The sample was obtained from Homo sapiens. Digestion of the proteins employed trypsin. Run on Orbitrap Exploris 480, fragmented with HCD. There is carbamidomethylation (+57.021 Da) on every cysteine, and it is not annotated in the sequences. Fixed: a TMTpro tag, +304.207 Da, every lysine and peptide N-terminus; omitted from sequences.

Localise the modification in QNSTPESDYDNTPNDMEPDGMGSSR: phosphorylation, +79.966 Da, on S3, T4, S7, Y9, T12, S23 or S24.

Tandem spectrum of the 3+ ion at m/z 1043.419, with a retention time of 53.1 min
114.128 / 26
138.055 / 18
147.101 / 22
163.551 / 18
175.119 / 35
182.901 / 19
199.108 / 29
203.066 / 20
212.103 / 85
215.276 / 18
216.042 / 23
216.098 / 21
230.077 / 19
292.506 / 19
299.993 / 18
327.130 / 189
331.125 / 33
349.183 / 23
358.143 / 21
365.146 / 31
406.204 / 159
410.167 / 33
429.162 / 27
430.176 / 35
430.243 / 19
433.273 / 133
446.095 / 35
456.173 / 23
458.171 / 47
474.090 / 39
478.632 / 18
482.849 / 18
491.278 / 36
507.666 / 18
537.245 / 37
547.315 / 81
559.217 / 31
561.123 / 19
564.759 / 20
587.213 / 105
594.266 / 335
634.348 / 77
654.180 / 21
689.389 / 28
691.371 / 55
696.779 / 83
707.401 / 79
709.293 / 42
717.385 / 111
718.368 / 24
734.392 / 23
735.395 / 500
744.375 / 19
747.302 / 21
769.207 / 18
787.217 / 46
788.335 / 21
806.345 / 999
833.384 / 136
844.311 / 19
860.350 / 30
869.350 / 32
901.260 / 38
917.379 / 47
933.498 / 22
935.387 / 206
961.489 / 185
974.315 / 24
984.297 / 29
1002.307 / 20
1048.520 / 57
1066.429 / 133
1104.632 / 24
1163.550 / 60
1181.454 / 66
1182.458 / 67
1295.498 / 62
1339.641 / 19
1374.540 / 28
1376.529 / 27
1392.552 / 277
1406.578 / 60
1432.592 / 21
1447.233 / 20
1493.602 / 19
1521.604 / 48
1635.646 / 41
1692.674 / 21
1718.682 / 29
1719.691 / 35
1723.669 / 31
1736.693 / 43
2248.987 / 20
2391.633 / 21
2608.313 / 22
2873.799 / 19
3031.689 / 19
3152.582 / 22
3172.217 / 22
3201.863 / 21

The evidence from b7 at 1048.520 and b8 at 1163.550 fits Y9 and not S7. Evidence: b9 at 1406.578, b10 at 1521.604 and b11 at 1635.646. Fits Y9. Does not fit T12. For b4 at 735.395, b6 at 961.489 and b8 at 1163.550, Y9 gives a match and placement on T4 gives none. The modification is assigned to Y9: QNSTPESDY[Phospho]DNTPNDMEPDGMGSSR.

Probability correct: 99%
Identified fragments:
y1: 175.12
internal TP: 199.11
internal SD: 203.07
internal PN: 212.10
Y(ph) immonium: 216.04
internal NT: 216.10
internal DN: 230.08
internal PND: 327.13
internal DNT: 331.13
y3: 349.18
internal MEP: 358.14
y4: 406.20
internal PESD: 429.16
b1: 433.27
internal SDY[Phospho]: 446.10
internal PNDM: 458.17
internal DY[Phospho]D: 474.09
y5: 537.25
b2: 547.32
internal SDY[Phospho]D: 561.12
internal PNDME: 587.21
y6: 594.27
b3: 634.35
y13^2+: 696.78
a4: 707.40
y7: 709.29
b4-H2O: 717.39
b4-NH3: 718.37
b4: 735.40
y14^2+: 747.30
internal PESDY[Phospho]D: 787.22
y8-H2O: 788.34
y8: 806.35
y9-H2O: 917.38
a6: 933.50
y9: 935.39
b6: 961.49
b7: 1048.52
y10: 1066.43
b8: 1163.55
y11: 1181.45
y11 isotope: 1182.46
y12: 1295.50
y13-H2O: 1374.54
y13: 1392.55
b9: 1406.58
y14: 1493.60
b10: 1521.60
b11: 1635.65
b12-H2O: 1718.68
b12-H2O isotope: 1719.69
b12: 1736.69